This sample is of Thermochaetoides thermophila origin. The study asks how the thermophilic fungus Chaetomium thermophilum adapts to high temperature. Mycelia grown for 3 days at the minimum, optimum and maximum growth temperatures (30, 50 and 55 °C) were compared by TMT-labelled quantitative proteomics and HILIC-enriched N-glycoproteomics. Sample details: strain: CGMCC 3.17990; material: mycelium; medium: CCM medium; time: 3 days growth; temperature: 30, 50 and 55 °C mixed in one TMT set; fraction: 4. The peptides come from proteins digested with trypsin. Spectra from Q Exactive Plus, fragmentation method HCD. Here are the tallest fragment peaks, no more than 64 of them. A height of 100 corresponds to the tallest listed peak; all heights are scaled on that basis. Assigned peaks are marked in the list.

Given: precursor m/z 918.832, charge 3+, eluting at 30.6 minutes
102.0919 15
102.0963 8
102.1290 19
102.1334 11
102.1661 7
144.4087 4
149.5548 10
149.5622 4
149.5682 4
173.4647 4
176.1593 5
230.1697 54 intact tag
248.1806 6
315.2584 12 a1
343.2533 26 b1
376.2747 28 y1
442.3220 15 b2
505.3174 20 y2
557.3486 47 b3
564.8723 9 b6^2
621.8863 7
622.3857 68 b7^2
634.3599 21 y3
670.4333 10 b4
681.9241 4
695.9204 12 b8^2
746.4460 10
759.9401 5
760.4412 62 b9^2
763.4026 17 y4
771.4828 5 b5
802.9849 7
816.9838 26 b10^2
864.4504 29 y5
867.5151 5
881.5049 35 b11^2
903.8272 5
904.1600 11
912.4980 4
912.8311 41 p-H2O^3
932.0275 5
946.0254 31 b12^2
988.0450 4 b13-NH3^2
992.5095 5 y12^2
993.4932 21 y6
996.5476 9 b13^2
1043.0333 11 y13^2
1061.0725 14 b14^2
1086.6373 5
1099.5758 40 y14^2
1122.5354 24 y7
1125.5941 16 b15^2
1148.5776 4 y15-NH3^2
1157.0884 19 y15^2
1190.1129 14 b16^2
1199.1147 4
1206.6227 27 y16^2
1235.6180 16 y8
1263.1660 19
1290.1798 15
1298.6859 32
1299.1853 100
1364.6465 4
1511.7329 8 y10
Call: (tmt)-LVDITK(tmt)DFEIEETEEEK(tmt)
How sure: 99%
Could also be: nothing close
Bonds covered: 16 of 16 | From protein: Heat shock protein hsp90-like protein (CTHT_0068330, G0SH15) | Position in protein: 522-538 | Neutral mass: 2753.474 Da